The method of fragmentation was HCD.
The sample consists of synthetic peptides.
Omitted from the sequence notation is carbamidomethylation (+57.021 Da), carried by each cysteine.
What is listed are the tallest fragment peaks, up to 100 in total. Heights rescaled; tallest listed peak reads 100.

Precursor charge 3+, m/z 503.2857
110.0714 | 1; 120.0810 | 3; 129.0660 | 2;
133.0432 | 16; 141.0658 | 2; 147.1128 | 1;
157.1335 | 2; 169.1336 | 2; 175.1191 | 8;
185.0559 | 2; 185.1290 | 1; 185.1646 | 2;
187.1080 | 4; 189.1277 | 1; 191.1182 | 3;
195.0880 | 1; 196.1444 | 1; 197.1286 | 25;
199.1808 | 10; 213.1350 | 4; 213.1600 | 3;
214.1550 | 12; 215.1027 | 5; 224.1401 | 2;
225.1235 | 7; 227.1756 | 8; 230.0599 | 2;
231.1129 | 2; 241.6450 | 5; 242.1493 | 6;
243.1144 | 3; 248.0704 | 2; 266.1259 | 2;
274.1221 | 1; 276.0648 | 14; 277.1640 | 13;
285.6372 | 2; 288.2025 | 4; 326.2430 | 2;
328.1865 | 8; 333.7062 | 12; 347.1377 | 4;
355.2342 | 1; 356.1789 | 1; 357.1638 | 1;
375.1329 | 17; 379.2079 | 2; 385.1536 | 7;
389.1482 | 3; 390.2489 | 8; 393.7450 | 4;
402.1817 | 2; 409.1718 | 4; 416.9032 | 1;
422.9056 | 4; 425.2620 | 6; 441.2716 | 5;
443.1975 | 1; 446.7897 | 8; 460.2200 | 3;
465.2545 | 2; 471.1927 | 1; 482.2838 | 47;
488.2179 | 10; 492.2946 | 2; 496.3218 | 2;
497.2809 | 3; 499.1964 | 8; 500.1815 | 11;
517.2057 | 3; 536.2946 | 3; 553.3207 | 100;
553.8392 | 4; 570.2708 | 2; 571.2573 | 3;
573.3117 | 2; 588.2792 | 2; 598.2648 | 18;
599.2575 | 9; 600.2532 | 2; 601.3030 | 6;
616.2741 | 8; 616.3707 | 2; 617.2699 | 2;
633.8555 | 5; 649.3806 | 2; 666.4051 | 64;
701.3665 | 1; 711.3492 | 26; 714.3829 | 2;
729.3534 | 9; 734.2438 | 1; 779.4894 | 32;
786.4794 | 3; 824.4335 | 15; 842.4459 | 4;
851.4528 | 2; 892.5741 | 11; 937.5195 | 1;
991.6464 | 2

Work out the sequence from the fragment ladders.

The precursor appears at m/z 503.2857 with charge 3+; its neutral mass is 1506.835 Da.

For the y series, read from the C-terminus and start from water plus a proton (19.018):
y1 175.1191: +156.1013 = R
y2 288.2025: +113.0834 = L/I
y3 425.2620: +137.0595 = H
y4 482.2838: +57.0218 = G
y5 553.3207: +71.0369 = A
y6 666.4051: +113.0844 = L/I
y7 779.4894: +113.0843 = L/I
y8 892.5741: +113.0847 = L/I
y9 991.6464: +99.0723 = V
The whole peptide (MH+) lies 516.20 above the last y ion, matching residues left unassigned

The b ions, taken from the N-terminus, build up from a proton (1.007):
b2 242.1493: +241.1420 = a gap, perhaps L/I + Q
b3 402.1817: +160.0324 = C(+57.02)
b4 517.2057: +115.0240 = D
b5 616.2741: +99.0684 = V
b6 729.3534: +113.0793 = L/I
b7 842.4459: +113.0925 = L/I

Result: {241.1420}CDVLLLAGHLR, incomplete where a mass is shown. Read L as L or I.

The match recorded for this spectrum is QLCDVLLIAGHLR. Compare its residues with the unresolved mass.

- QL: calculated 241.143, observed 241.1420
Whole peptide: calculated 1506.834 Da, measured 1506.835.

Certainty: 99%
Marked peaks: 110.0714 H immonium | 129.0660 internal AG | 133.0432 C(cam) immonium | 157.1335 internal IA-CO | 175.1191 y1 | 185.1290 internal IA | 185.1646 internal VL-CO | 187.1080 internal DV-CO | 195.0880 internal GH | 199.1808 internal LL-CO | 213.1350 y3 2+ | 213.1600 internal VL | 214.1550 a2 | 215.1027 internal DV | 224.1401 b2-H2O | 225.1235 b2-NH3 | 227.1756 internal LL | 241.6450 y4 2+ | 242.1493 b2 | 248.0704 internal CD-CO | 266.1259 internal AGH | 274.1221 internal LC | 276.0648 internal CD | 277.1640 y5 2+ | 288.2025 y2 | 326.2430 internal VLL | 328.1865 internal DVL | 333.7062 y6 2+ | 355.2342 internal LIAG | 375.1329 internal CDV | 379.2079 internal IAGH | 385.1536 b3-NH3 | 389.1482 internal LCD | 390.2489 y7 2+ | 402.1817 b3 | 422.9056 y11 3+ | 425.2620 y3 | 441.2716 internal DVLL | 446.7897 y8 2+ | 465.2545 y4-NH3 | 482.2838 y4 | 488.2179 internal LCDV | 496.3218 y9 2+ | 497.2809 parent-H2O 3+ | 499.1964 b4-H2O | 500.1815 b4-NH3 | 517.2057 b4 | 536.2946 y5-NH3 | 553.3207 y5 | 553.8392 y10 2+ | 588.2792 a5 | 598.2648 b5-H2O | 616.2741 b5 | 633.8555 y11 2+ | 649.3806 y6-NH3 | 666.4051 y6 | 701.3665 a6 | 711.3492 b6-H2O | 729.3534 b6 | 779.4894 y7 | 824.4335 b7-H2O | 842.4459 b7 | 892.5741 y8 | 937.5195 b8-H2O | 991.6464 y9